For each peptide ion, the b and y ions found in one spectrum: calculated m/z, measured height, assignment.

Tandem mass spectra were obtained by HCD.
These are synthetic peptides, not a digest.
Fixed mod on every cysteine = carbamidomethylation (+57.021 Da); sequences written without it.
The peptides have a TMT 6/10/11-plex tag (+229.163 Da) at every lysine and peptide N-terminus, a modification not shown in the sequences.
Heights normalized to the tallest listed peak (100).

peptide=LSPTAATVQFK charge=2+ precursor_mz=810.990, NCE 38
343.254	100.0 [b(1)]
376.276	60.0 [y(1)]
430.286	95.0 [b(2)]
523.344	48.0 [y(2)]
527.339	1.0 [b(3)]
596.350	2.0 [y(9)^2]
628.387	18.0 [b(4)]
651.403	50.0 [y(3)]
699.424	24.0 [b(5)]
750.471	23.0 [y(4)]
770.461	23.0 [b(6)]
851.519	24.0 [y(5)]
871.509	25.0 [b(7)]
922.556	16.0 [y(6)]
970.577	14.0 [b(8)]
993.593	10.0 [y(7)]
1094.641	4.0 [y(8)]
1098.636	10.0 [b(9)]
1191.693	22.0 [y(9)]
1245.704	3.0 [b(10)]
1278.725	13.0 [y(10)]

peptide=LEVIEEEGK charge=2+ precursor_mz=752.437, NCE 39
343.254	44.0 [b(1)]
376.276	20.0 [y(1)]
433.297	53.0 [y(2)]
472.297	100.0 [b(2)]
562.340	25.0 [y(3)]
571.365	59.0 [b(3)]
684.449	29.0 [b(4)]
691.382	23.0 [y(4)]
813.492	23.0 [b(5)]
820.425	28.0 [y(5)]
933.509	21.0 [y(6)]
942.535	15.0 [b(6)]
1032.578	11.0 [y(7)]
1071.577	10.0 [b(7)]
1128.599	3.0 [b(8)]
1161.620	12.0 [y(8)]

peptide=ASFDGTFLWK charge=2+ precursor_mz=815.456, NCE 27
301.207	24.0 [b(1)]
376.276	34.0 [y(1)]
388.239	14.0 [b(2)]
535.308	9.0 [b(3)]
562.355	32.0 [y(2)]
650.335	100.0 [b(4)]
675.439	14.0 [y(3)]
808.404	12.0 [b(6)]
822.508	12.0 [y(4)]
923.555	4.0 [y(5)]
955.472	12.0 [b(7)]
980.577	74.0 [y(6)]
1068.556	19.0 [b(8)]
1095.604	11.0 [y(7)]
1242.672	6.0 [y(8)]
1254.636	13.0 [b(9)]
1329.704	13.0 [y(9)]